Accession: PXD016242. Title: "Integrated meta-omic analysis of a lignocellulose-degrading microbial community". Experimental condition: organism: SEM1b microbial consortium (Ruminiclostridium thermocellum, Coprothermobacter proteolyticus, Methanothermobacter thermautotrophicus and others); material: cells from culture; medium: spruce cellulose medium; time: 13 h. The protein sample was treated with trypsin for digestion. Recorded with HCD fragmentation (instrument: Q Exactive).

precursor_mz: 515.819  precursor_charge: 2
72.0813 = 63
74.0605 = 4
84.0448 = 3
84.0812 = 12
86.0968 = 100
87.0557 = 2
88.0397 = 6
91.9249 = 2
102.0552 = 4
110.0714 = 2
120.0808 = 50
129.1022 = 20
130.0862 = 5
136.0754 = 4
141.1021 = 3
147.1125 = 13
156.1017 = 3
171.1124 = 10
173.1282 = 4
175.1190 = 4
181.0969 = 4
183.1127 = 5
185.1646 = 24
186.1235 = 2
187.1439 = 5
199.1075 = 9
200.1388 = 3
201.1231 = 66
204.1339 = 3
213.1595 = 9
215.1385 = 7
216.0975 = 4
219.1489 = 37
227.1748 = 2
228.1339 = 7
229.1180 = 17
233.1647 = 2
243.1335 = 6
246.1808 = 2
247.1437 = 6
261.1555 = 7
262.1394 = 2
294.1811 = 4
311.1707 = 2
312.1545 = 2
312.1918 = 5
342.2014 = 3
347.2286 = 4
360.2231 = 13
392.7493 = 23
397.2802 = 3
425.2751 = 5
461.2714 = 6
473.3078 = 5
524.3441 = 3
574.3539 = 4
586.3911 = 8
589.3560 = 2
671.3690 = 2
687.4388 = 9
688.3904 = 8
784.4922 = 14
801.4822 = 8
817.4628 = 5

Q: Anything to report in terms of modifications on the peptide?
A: No, none.

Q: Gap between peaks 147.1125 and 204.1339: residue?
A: The residue matching the gap of 57.0214 is glycine (G), residue mass 57.0215.

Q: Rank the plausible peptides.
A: FVPTLLVGGK (high, 99%)

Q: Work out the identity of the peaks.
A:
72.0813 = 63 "Imm-V"
74.0605 = 4 "Imm-T"
84.0448 = 3 "n/a"
84.0812 = 12 "Imm-K-NH3"
86.0968 = 100 "Imm-L/I"
87.0557 = 2 "n/a"
88.0397 = 6 "n/a"
91.9249 = 2 "n/a"
102.0552 = 4 "n/a"
110.0714 = 2 "n/a"
120.0808 = 50 "Imm-F"
129.1022 = 20 "y1-H2O"
130.0862 = 5 "y1-NH3"
136.0754 = 4 "n/a"
141.1021 = 3 "n/a"
147.1125 = 13 "y1"
156.1017 = 3 "n/a"
171.1124 = 10 "internal-PT-CO"
173.1282 = 4 "n/a"
175.1190 = 4 "n/a"
181.0969 = 4 "internal-PT-H2O"
183.1127 = 5 "n/a"
185.1646 = 24 "n/a"
186.1235 = 2 "y2-H2O"
187.1439 = 5 "internal-TL-CO"
199.1075 = 9 "internal-PT"
200.1388 = 3 "n/a"
201.1231 = 66 "n/a"
204.1339 = 3 "y2"
213.1595 = 9 "n/a"
215.1385 = 7 "internal-TL"
216.0975 = 4 "n/a"
219.1489 = 37 "a2"
227.1748 = 2 "internal-LL"
228.1339 = 7 "n/a"
229.1180 = 17 "n/a"
233.1647 = 2 "n/a"
243.1335 = 6 "n/a"
246.1808 = 2 "n/a"
247.1437 = 6 "b2"
261.1555 = 7 "y3"
262.1394 = 2 "n/a"
294.1811 = 4 "internal-PTL-H2O"
311.1707 = 2 "n/a"
312.1545 = 2 "n/a"
312.1918 = 5 "internal-PTL"
342.2014 = 3 "n/a"
347.2286 = 4 "n/a"
360.2231 = 13 "y4"
392.7493 = 23 "y8++"
397.2802 = 3 "n/a"
425.2751 = 5 "internal-PTLL"
461.2714 = 6 "n/a"
473.3078 = 5 "y5"
524.3441 = 3 "internal-PTLLV"
574.3539 = 4 "n/a"
586.3911 = 8 "y6"
589.3560 = 2 "n/a"
671.3690 = 2 "n/a"
687.4388 = 9 "y7"
688.3904 = 8 "n/a"
784.4922 = 14 "y8"
801.4822 = 8 "n/a"
817.4628 = 5 "n/a"
Probable co-eluting peptide: VLEVLESIK/2 at m/z 515.32, with b2 213.1595; b3 342.2014; y3 347.2286; y5 589.3560; y7 817.4628